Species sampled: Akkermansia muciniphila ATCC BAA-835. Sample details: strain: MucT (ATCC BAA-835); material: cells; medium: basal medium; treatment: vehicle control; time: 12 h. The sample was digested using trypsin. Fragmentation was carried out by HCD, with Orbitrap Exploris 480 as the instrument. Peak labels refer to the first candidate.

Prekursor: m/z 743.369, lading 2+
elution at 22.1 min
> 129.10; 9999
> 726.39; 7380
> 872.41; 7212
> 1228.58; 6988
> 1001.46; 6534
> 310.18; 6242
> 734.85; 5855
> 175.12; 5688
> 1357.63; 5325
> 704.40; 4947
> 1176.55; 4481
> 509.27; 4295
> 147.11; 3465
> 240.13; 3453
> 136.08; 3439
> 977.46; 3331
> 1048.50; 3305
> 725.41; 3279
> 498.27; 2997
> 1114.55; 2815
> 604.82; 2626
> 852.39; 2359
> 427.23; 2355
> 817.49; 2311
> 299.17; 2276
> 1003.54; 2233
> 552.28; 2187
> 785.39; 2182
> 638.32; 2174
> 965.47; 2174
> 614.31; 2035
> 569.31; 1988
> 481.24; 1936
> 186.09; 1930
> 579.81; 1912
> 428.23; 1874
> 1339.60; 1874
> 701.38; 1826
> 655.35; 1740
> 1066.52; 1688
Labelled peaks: [(147.11, "y1"), (310.18, "y2"), (509.27, "y4"), (638.32, "y5"), (785.39, "y6"), (872.41, "y7"), (1001.46, "y8"), (1114.55, "y9"), (1228.58, "y10"), (1357.63, "y11"), (614.31, "b5"), (977.46, "b8"), (1048.50, "b9"), (1176.55, "b10"), (1339.60, "b11"), (129.10, "y1-H2O"), (240.13, "b2-H2O"), (734.85, "precursor-NH3++"), (136.08, "Y immonium")]
Sequences that fit:
  KENLESFEAQYK - high
Molecular formula: C66H100N16O23; Backbone bonds with an ion: 11 of 11; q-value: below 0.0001; Taxon: Akkermansia muciniphila; Precursor neutral mass: 1484.723 Da